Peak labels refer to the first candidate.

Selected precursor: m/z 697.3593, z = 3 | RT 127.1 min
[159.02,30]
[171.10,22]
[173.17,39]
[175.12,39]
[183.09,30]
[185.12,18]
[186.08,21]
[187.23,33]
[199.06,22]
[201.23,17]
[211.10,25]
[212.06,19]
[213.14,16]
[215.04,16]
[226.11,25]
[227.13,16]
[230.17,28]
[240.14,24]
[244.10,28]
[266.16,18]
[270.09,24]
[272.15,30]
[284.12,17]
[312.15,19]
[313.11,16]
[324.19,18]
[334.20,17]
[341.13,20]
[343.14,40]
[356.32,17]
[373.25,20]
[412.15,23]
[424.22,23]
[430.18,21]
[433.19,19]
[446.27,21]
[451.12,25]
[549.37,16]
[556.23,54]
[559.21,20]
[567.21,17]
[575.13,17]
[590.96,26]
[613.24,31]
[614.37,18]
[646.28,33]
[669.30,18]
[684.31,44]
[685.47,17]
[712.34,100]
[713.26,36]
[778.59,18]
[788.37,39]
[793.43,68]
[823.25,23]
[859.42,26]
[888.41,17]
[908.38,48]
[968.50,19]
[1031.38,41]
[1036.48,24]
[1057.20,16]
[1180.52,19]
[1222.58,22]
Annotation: 446.27: y3+ +WLK, 575.13: y4+ +E, 788.37: y6+ +VN, 556.23: b5+, 613.24: b6+ +G, 712.34: b7+ +V, 859.42: b8+ +F, 430.18: b8++, 1031.38: b10+ +GD, 567.21: b11++ +T, 424.22: b4-NH3+, 684.31: a7+, 159.02: immonium W, 713.26: b7+ isotope
Call: NGRIDGVFGDTAVVNEWLK
Estimated probability: 99%
PTMs: none
Monoisotopic mass: 2089.0593 Da
Share of listed intensity explained: 30%
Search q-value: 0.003
From protein: ABC transporter arginine-binding protein 1 (artJ, P30860)
Position in protein: 165-183
Organism: Escherichia coli
Precursor neutral mass: 2089.056 Da
Stretches of unproven order: N1-D5, G9-D10, A12-V13, V14-N15, W17-K19

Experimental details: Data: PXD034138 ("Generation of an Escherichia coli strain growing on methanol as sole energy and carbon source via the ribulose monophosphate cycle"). In terms of species, the sample is from Escherichia coli. Cell pellets were lysed in 8 M urea by sonication, then reduced (TCEP), alkylated (iodoacetamide) and digested with trypsin. Peptides were desalted on C18 and analysed by nanoLC (M-Class, C18) on an Orbitrap Fusion Lumos. Recorded for this sample: material: cells. Digestion protease: trypsin. What were the spectra measured on? Orbitrap Fusion Lumos. MS2 resolution: low (0.5 m/z tolerance).